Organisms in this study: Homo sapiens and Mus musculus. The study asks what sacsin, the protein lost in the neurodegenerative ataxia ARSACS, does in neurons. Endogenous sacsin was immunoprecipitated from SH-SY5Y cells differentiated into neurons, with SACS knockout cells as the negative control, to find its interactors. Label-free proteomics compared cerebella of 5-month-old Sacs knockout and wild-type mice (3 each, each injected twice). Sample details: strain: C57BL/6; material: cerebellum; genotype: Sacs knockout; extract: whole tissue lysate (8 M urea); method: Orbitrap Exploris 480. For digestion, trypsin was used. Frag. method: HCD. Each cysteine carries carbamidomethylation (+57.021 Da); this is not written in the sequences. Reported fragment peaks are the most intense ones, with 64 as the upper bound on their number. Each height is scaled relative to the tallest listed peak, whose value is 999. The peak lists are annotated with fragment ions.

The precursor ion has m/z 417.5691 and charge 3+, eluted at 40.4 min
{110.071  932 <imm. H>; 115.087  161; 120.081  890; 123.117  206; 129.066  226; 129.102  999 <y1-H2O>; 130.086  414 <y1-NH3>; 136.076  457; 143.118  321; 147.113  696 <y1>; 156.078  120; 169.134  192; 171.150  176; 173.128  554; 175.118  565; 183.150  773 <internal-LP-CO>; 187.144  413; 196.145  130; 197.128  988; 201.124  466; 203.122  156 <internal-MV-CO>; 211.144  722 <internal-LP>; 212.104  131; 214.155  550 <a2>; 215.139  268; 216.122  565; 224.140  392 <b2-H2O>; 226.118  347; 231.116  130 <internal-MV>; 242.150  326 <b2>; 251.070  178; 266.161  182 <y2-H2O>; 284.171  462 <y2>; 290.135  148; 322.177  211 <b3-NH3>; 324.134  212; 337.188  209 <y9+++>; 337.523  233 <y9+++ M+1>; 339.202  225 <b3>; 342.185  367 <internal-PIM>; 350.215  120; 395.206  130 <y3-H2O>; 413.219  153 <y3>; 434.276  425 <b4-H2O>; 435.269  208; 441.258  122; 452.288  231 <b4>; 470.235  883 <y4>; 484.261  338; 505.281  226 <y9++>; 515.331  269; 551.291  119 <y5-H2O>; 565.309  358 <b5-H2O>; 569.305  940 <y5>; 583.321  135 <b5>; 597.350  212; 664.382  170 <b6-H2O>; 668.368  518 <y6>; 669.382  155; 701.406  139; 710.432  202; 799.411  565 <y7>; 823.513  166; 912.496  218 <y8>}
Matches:
1) QLPIMVVGEHK - uncertain, 50%
2) QLPLMVVGEHK - uncertain, 50%
Observed mass: 1249.685 Da